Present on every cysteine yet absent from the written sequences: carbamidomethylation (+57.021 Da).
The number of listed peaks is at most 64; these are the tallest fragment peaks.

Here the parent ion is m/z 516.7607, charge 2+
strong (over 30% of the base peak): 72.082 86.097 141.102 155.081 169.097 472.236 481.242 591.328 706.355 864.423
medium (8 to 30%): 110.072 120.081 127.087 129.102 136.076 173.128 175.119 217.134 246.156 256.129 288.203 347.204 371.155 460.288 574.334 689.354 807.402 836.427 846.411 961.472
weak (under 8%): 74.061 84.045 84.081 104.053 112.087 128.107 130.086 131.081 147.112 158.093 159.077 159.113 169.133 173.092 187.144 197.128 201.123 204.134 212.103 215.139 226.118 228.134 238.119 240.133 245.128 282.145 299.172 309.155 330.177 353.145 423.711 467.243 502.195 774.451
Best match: APGTDMLTAR [secure]
Elemental formula: C42H73N13O15S; Monoisotopic mass: 1031.5070 Da; Protein match: Luciferase-like monooxygenase (MXAN_5094, Q1D275); Position in protein: 109-118
Peaks accounted for: 864.423 -> y8; 481.242 -> y9++; 141.102 -> a2; 472.236 -> y9-H2O++; 169.097 -> b2; 591.328 -> y5; 86.097 -> Imm-L/I; 706.355 -> y6; 155.081 -> int(PG); 175.119 -> y1; 807.402 -> y7; 460.288 -> y4; 347.204 -> y3; 371.155 -> int(PGTD); 256.129 -> int(PGT); 127.087 -> int(PG-CO); 846.411 -> y8-H2O; 246.156 -> y2; 961.472 -> y9; 226.118 -> b3; 197.128 -> int(LT-H2O); 74.061 -> Imm-T; 159.077 -> int(GT); 158.093 -> y1-NH3; 423.711 -> y8-H2O++; 131.081 -> int(GT-CO); 104.053 -> Imm-M; 502.195 -> int(PGTDM); 173.092 -> int(TA); 215.139 -> int(LT); 330.177 -> y3-NH3; 187.144 -> int(LT-CO); 112.087 -> Imm-R-NH3; 238.119 -> int(PGT-H2O); 309.155 -> b4-H2O

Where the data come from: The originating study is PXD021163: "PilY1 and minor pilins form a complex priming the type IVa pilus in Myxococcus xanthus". Source organism: Myxococcus xanthus DK 1622. Experimental condition: strain: DK1622 derivative. The digesting enzyme was trypsin. Which instrument? Q Exactive.